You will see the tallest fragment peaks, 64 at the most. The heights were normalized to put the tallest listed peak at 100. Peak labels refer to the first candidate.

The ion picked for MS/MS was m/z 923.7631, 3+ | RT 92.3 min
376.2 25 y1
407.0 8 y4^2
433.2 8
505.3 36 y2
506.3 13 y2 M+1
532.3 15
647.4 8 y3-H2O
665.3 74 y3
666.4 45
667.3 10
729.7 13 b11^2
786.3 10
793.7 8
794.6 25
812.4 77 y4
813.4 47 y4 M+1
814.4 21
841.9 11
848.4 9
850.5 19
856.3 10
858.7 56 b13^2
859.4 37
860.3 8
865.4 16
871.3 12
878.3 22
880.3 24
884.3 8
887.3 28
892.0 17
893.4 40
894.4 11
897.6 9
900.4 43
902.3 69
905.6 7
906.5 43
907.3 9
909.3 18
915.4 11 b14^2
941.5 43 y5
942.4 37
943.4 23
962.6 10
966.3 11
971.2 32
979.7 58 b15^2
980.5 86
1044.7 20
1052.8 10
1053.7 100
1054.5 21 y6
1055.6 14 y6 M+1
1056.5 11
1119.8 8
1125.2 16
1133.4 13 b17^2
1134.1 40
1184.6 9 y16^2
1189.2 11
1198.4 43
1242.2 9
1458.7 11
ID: C(cam)QLLQQHEEYQEELEFC(cam)EK(tmt), probability 99%
Mods: carbamidomethylation on C1, carbamidomethylation on C17 and a TMT 6/10/11-plex tag on K19
Molecular formula: C116[13C]4H182N29[15N]O41S2
Cleavages seen: 8 of 18
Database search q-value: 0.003
Protein match: Hsp70-binding protein 1 (HSPBP1, Q9NZL4)
Taxon: Homo sapiens
Neutral mass: 2768.267 Da

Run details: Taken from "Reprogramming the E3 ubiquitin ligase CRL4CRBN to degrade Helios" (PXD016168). In terms of species, the sample is from Homo sapiens. The sample: run type: fraction series; strain: Jurkat; material: cells; health: T-cell acute lymphoblastic leukemia cell line; time: 4 hours; tmt channels: vehicle (DMSO) x3, ALV1 1 µM, ALV2 1 µM; fraction: 2. Digestion enzyme: trypsin. Instrument used: Orbitrap Fusion Lumos. Fragmentation used: CID. MS2 resolution: low (0.5 m/z tolerance).